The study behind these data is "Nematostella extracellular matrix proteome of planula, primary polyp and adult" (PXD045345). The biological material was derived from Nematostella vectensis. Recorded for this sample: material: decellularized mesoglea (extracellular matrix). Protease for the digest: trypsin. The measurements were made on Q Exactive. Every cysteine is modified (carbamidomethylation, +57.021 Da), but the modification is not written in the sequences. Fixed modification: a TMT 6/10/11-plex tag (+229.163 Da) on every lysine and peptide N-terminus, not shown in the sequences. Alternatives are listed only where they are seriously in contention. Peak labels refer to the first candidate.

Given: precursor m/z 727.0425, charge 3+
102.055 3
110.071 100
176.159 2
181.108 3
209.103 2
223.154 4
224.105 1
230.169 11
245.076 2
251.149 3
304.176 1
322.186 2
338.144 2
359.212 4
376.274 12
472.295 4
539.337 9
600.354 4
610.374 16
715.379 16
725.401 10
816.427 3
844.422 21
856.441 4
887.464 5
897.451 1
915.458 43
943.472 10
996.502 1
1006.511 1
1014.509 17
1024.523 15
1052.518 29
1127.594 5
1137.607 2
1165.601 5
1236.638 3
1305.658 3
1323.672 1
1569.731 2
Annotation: y1+ = 376.27; y2+ = 539.34; y3+ = 610.37; y4+ = 725.40; y5+ = 856.44; y6+ = 943.47; y7+ = 1014.51; y8+ = 1127.59; b1+ = 359.21; b2+ = 472.30; b3+ = 600.35; b4+ = 715.38; b5+ = 844.42; b6+ = 915.46; b7+ = 1052.52; b8+ = 1165.60; b9+ = 1236.64; b10+ = 1323.67; b12+ = 1569.73; y7-H2O+ = 996.50; b6-H2O+ = 897.45; b10-H2O+ = 1305.66; a5+ = 816.43; a6+ = 887.46; a7+ = 1024.52; a8+ = 1137.61; AH-CO internal = 181.11; AH internal = 209.10; HI-CO internal = 223.15; DE internal = 245.08; HI internal = 251.15; AHI internal = 322.19; EAH internal = 338.14; imm. E = 102.06; imm. H = 110.07; intact tag = 230.17
Call: EIQDEAHIASMDAYK
Est. probability: 99%
Modifications: only the fixed ones | Error: +1.1 ppm | Intensity explained: 99% | Cleavages seen: 14 of 14 | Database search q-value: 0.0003 | Taxon: Nematostella vectensis | Measured neutral mass: 2178.106 Da